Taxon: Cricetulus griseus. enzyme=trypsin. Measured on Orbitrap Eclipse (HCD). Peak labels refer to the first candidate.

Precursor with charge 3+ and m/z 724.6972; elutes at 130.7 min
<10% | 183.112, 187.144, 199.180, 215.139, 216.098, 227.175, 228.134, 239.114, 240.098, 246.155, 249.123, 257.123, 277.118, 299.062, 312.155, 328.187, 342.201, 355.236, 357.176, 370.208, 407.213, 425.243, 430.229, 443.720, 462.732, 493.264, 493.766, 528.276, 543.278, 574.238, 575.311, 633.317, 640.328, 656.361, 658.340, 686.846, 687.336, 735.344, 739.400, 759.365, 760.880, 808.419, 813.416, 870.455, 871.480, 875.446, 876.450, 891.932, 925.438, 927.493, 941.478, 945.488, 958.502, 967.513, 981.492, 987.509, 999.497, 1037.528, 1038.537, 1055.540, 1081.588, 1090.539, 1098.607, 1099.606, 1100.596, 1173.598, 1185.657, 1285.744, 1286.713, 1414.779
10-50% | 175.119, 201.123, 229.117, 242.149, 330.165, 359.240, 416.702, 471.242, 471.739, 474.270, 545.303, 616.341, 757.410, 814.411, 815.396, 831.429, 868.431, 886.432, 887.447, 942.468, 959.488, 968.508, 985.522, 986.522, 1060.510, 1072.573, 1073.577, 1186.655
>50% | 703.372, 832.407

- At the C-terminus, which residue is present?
  Arginine (R)

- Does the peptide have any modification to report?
  Yes, it has carbamidomethylation on C14.

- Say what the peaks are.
  y1: 175.119
y2: 246.155
y3: 359.240
y5: 575.311
y6: 735.344
y7++: 416.702
y8: 945.488
y9: 1060.510
y10: 1173.598
b2: 201.123
b3: 330.165
b5: 574.238
b9: 999.497
b2-H2O: 183.112
b3-H2O: 312.155
b9-H2O: 981.492
internal LID: 342.201
internal DLQ: 357.176

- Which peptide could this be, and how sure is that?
  LSEEDLQALIDIPC(cam)SELAR
Reliability: 0.99
Alternative assignments: n/a
Probably mixed in: VETLSQVEVILQQSAADIAR (3+), giving b2 229.117, y4 474.270, y5 545.303, y6 616.341, b6 658.340, y7 703.372, b7 757.410, y8 831.429, y9 959.488, b9 985.522, y10 1072.573, b10 1098.607, y11 1185.657